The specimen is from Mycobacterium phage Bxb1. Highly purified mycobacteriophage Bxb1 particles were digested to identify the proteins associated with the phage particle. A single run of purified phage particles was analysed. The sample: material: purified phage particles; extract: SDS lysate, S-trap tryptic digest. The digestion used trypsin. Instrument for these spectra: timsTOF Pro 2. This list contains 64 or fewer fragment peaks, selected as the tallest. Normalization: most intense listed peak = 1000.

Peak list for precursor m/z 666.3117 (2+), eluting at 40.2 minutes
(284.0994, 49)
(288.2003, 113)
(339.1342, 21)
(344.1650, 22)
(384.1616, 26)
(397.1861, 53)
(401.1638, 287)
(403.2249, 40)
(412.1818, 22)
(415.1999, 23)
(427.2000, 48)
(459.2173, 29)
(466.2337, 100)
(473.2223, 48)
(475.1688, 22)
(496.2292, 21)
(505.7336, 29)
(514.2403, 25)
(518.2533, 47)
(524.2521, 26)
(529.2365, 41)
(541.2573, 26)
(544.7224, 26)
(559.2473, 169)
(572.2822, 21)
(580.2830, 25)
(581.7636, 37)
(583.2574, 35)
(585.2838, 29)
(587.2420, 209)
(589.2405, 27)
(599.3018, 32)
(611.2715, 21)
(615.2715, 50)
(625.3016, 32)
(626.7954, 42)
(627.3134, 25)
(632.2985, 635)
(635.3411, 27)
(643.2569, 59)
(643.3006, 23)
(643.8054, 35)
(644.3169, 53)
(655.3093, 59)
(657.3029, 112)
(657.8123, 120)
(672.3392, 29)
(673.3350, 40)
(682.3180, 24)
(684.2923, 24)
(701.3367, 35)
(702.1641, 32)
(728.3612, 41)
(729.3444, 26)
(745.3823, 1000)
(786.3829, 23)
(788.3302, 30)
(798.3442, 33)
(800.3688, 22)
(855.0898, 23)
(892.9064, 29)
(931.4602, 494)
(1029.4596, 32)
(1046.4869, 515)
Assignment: EGDVYM[+15.9949]EVVFK (prob. 0.50) / EGVDYM[+15.9949]EVVFK (prob. 0.10)
The peaks leave doubt about the order of one residue pair.
Interpreted peaks (first sequence):
401.1638  b4
466.2337  y7²⁺
657.3029  parent-H2O²⁺
657.8123  parent-NH3²⁺
931.4602  y7